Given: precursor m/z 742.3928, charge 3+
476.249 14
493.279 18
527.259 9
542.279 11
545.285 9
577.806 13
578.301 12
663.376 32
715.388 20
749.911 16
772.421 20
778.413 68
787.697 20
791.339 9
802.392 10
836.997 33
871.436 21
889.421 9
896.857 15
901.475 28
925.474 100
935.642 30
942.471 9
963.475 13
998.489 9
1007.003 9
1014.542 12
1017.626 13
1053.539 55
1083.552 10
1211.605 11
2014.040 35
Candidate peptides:
* VISPIFDELSAQFDGIQFAK: 99%
Error: +6.7 ppm
Bonds covered: 10 of 19
Measured neutral mass: 2224.157 Da
Order taken from the database: V1-I2, P4-D7, S10-A11, G15-I16, Q17-K20
Matched peaks: y4 (493.279) | y6 (663.376) | y7 (778.413) | y8 (925.474) | y9 (1053.539) | y11 (1211.605) | y17^2 (963.475) | y18^2 (1007.003) | b7 (772.421) | b8 (901.475) | b9 (1014.542) | y4-NH3 (476.249) | y18-NH3^2 (998.489) | b10-H2O (1083.552)

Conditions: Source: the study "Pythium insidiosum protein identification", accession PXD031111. Material from Pythium sp. PV So7 was analysed. Sample conditions: strain: Pi-S; material: cell-free culture filtrate; medium: Sabouraud dextrose broth; time: 7 days; treatment: 37 °C (body temperature). Digestion: trypsin. Note that the instrument was Bruker Daltonics micrOTOF series.